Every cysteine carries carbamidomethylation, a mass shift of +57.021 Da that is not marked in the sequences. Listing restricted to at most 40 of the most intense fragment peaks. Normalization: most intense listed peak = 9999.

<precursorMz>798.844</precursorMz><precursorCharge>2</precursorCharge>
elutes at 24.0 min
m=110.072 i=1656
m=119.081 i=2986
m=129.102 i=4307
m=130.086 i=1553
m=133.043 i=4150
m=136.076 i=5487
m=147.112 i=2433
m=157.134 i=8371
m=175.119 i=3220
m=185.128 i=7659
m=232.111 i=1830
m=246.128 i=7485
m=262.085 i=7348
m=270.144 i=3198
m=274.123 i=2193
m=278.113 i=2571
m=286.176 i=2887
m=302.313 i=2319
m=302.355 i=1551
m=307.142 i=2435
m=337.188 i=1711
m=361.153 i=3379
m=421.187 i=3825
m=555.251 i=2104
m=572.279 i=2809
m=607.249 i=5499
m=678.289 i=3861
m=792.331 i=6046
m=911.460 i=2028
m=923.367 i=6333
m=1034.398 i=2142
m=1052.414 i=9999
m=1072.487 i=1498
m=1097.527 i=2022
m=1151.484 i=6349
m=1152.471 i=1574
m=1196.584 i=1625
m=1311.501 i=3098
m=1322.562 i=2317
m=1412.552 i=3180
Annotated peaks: [(129.10, "y1-H2O"), (130.09, "y1-NH3"), (133.04, "imm C(cam)"), (147.11, "y1"), (157.13, "a2"), (185.13, "b2"), (262.09, "int(TC)"), (286.18, "b3"), (307.14, "y2"), (361.15, "int(TCV)"), (421.19, "y3"), (607.25, "y5"), (678.29, "y6"), (792.33, "y7"), (923.37, "y8"), (1034.40, "y9-H2O"), (1052.41, "y9"), (1151.48, "y10"), (1311.50, "y11"), (1412.55, "y12")]
Likeliest peptide: AITCVEMNAGENCK
How sure: near certain
Modifications: only the fixed ones; Calculated monoisotopic mass: 1595.6742 Da; Precursor neutral mass: 1595.673 Da

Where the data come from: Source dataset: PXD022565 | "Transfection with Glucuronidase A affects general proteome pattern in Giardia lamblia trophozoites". Material from Giardia duodenalis assemblage B was analysed. The sample: strain: WBC6; material: trophozoites; genotype: wild type (untransfected); medium: modified TYI-S-33. Digestion enzyme: trypsin. Which instrument and fragmentation? Q Exactive HF and HCD.